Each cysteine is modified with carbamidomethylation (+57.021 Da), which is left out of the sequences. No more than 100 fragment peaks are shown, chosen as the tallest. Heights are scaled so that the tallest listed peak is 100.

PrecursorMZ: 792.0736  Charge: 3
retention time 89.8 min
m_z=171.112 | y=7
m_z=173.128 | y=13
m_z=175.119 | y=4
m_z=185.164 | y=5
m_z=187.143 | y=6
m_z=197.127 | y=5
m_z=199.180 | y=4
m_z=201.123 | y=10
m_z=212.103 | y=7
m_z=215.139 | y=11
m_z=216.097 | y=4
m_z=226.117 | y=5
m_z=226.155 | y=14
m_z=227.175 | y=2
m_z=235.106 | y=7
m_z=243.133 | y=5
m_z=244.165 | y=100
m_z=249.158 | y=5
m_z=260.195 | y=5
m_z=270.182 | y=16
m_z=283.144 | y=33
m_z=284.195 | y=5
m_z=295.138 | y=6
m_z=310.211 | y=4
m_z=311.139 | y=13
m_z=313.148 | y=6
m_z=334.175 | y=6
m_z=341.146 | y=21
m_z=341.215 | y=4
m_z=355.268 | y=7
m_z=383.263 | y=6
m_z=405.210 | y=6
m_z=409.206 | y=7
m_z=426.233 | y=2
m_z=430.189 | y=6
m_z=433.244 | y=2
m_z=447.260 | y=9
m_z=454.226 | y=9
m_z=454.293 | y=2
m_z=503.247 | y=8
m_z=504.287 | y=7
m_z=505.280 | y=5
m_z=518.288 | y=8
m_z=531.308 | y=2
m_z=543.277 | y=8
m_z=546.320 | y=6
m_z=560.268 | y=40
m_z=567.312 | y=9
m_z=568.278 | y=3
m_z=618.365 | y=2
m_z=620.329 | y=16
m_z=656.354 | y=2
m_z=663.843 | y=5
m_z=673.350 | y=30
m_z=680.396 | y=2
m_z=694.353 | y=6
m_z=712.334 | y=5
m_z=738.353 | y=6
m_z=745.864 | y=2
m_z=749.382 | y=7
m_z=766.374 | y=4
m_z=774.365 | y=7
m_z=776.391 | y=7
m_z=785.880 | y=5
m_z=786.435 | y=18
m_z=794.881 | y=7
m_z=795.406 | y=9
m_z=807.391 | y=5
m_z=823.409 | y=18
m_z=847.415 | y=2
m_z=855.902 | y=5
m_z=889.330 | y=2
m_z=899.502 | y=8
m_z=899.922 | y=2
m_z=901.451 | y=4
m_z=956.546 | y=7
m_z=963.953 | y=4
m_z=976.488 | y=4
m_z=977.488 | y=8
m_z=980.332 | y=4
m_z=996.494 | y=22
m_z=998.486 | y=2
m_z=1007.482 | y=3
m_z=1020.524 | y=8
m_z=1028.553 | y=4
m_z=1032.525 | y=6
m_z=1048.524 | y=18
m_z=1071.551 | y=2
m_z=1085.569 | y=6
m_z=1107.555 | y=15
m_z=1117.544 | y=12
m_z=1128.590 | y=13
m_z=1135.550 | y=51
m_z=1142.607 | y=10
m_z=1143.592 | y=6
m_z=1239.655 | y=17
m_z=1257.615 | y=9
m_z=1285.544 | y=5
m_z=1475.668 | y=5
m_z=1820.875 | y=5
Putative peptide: FYLNREPGASPGGELLLGGSDPK
Confidence: almost certain
Modifications: none | Molecular formula: C106H164N28O34 | Calculated mass: 2373.1965 Da | Mass error: +1.1 ppm | Cleavages seen: 14 of 22 | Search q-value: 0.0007 | Organism: Nematostella vectensis
Annotation:
244.165 → y2
503.247 → y5
560.268 → y6
673.350 → y7
786.435 → y8
899.502 → y9
1028.553 → y10
1085.569 → y11
1142.607 → y12
1239.655 → y13
620.329 → y13++
663.843 → y14++
776.391 → y17++
1032.525 → y21++
311.139 → b2
823.409 → b6
977.488 → b8
1048.524 → b9
1135.550 → b10
568.278 → b10++
1475.668 → b14
738.353 → b14++
794.881 → b15++
226.155 → y2-H2O
1117.544 → b10-H2O
785.880 → b15-H2O++
283.144 → a2
1020.524 → a9
1107.555 → a10
171.112 → internal LG
199.180 → internal LL-CO
212.103 → internal PGG
215.139 → internal EL-CO
216.097 → internal GAS
226.117 → internal PGA
227.175 → internal LL
243.133 → internal EL
284.195 → internal LLG
313.148 → internal PGAS
341.146 → internal PGGE
341.215 → internal LLGG
454.226 → internal PGGEL
567.312 → internal PGGELL

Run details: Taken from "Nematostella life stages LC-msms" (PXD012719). Sample species: Nematostella vectensis. The digest was prepared with trypsin. Which instrument and fragmentation? Q Exactive and HCD.